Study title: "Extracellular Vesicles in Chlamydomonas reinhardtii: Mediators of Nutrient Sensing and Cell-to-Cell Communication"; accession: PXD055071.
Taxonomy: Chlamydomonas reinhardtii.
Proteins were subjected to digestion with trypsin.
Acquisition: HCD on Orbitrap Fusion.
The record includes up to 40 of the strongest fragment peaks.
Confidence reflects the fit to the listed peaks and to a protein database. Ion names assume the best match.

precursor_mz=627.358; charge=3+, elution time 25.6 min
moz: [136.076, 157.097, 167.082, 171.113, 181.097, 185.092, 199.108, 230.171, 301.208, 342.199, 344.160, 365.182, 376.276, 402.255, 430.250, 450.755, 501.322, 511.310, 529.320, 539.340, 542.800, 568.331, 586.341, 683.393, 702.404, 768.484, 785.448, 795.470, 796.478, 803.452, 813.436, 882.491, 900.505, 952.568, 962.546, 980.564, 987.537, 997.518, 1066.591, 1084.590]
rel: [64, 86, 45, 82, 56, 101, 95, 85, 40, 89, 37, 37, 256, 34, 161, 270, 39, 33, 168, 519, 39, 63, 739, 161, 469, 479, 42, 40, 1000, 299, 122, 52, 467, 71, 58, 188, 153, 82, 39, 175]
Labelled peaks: 136.08 is immonium Y, 157.10 is internal VG, 167.08 is internal PS-H2O, 171.11 is internal PT-CO, 181.10 is internal PT-H2O, 185.09 is internal PS, 199.11 is internal PT, 230.17 is tag ion, 301.21 is b1, 376.28 is y1, 402.26 is a2, 430.25 is b2, 450.76 is y5^2, 501.32 is a3, 511.31 is b3-H2O, 529.32 is b3, 539.34 is y2, 542.80 is y7^2, 568.33 is b4-H2O, 586.34 is b4, 683.39 is b5, 702.40 is y3, 768.48 is a6, 785.45 is y4-H2O, 796.48 is b6, 803.45 is y4, 882.49 is y5-H2O, 900.51 is y5, 952.57 is a8, 962.55 is b8-H2O, 980.56 is b8, 987.54 is y6, 1084.59 is y7
First choice: (tmt)-AEVGPLPSPTYYK(tmt) (secure)
Modified residues: a TMT 6/10/11-plex tag on the N-terminus and a TMT 6/10/11-plex tag on K13
Formula: C83[13C]8H140N16[15N]2O24
Monoisotopic mass: 1879.0497 Da
Share of listed intensity explained: 94%
Bond coverage: 12 of 12
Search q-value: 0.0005
Taxon: Chlamydomonas reinhardtii
Measured neutral mass: 1879.052 Da
Order not fixed by the main ion series: none